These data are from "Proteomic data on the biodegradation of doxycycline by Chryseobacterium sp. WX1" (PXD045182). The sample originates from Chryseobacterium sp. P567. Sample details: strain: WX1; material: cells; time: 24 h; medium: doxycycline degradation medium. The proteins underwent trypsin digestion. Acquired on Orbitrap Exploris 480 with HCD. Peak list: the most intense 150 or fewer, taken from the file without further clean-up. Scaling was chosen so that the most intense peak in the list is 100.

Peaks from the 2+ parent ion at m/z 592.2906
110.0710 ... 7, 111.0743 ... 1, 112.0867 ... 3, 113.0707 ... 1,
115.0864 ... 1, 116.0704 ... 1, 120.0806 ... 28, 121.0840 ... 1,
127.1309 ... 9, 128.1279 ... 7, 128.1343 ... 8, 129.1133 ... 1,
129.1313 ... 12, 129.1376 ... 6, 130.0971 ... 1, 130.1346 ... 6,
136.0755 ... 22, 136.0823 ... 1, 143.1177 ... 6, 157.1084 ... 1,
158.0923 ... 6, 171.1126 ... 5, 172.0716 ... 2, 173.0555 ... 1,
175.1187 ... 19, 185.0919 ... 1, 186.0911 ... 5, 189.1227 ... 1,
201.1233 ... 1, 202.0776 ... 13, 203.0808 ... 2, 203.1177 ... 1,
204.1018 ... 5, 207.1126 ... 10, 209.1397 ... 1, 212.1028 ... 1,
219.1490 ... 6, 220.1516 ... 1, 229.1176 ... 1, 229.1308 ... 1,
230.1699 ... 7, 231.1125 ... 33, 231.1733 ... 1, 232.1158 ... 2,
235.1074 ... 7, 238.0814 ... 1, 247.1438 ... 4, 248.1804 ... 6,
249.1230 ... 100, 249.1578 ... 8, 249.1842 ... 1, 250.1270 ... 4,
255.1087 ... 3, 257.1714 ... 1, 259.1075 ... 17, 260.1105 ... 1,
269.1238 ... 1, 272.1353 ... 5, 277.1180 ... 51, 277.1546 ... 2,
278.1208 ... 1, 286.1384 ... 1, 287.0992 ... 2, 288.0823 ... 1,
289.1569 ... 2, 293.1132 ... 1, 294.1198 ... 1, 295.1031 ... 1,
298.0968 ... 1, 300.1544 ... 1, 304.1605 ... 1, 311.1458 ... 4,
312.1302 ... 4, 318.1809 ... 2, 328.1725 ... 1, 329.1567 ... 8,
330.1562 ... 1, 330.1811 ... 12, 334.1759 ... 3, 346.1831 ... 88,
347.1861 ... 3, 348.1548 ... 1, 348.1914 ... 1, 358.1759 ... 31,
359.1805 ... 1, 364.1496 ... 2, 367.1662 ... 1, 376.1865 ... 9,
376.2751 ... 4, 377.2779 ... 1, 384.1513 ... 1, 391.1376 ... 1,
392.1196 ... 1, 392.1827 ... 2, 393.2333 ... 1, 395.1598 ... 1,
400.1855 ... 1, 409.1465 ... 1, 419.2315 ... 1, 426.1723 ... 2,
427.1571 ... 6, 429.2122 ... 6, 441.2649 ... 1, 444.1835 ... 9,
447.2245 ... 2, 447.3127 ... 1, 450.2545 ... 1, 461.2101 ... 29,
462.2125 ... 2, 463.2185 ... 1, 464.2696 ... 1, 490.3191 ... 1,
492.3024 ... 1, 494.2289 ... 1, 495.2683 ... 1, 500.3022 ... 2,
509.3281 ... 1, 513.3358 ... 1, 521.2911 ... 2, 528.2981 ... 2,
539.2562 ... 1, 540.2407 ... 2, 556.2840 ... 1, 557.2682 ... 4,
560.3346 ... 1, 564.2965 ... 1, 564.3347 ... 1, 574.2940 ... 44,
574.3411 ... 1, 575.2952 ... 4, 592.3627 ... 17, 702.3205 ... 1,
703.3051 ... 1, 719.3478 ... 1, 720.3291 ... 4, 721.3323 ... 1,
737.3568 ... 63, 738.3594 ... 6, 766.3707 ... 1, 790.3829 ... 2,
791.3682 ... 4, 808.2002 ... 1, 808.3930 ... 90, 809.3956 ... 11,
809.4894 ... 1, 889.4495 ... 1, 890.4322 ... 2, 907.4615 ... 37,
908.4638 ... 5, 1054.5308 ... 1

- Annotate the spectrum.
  {"175.1187": "y1", "346.1831": "y3", "461.2101": "y4", "574.2940": "y5", "737.3568": "y6", "808.3930": "y7", "907.4615": "y8", "1054.5308": "y9", "277.1180": "b2", "376.1865": "b3", "447.2245": "b4", "157.1084": "y1-H2O", "158.0923": "y1-NH3", "272.1353": "y2-NH3", "328.1725": "y3-H2O", "329.1567": "y3-NH3", "444.1835": "y4-NH3", "556.2840": "y5-H2O", "557.2682": "y5-NH3", "719.3478": "y6-H2O", "720.3291": "y6-NH3", "790.3829": "y7-H2O", "791.3682": "y7-NH3", "889.4495": "y8-H2O", "890.4322": "y8-NH3", "259.1075": "b2-H2O", "358.1759": "b3-H2O", "429.2122": "b4-H2O", "249.1230": "a2", "419.2315": "a4", "143.1177": "internal-VA-CO", "171.1126": "internal-VA", "172.0716": "internal-GN", "173.0555": "internal-DG", "201.1233": "internal-ID-CO", "207.1126": "internal-AY-CO", "219.1490": "internal-FV-CO", "229.1176": "internal-ID", "235.1074": "internal-AY", "247.1438": "internal-FV", "249.1578": "internal-YI-CO", "277.1546": "internal-YI", "286.1384": "internal-IDG", "287.0992": "internal-DGN", "318.1809": "internal-FVA", "334.1759": "internal-VAY", "348.1914": "internal-AYI", "392.1827": "internal-YID", "400.1855": "internal-IDGN", "463.2185": "internal-AYID", "112.0867": "R-NH3 immonium", "120.0806": "F immonium", "129.1133": "R immonium", "136.0755": "Y immonium", "127.1309": "reporter", "128.1279": "reporter", "128.1343": "reporter", "129.1313": "reporter", "129.1376": "reporter", "130.1346": "reporter", "121.0840": "F immonium isotope", "220.1516": "internal-FV-CO isotope", "250.1270": "a2 isotope", "260.1105": "b2-H2O isotope", "278.1208": "b2 isotope", "347.1861": "y3 isotope", "359.1805": "b3-H2O isotope", "462.2125": "y4 isotope", "575.2952": "y5 isotope", "721.3323": "y6-NH3 isotope", "738.3594": "y6 isotope", "809.3956": "y7 isotope", "908.4638": "y8 isotope"}

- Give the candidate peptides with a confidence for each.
  EFVAYIDGNR
Match probability: 99%

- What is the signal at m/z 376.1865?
  For m/z 376.1865, the assignment is b3: the first 3 residues (EFV), charge 1+.

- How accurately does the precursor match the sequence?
  The calculated m/z is 592.2907, so the error is -0.2 ppm.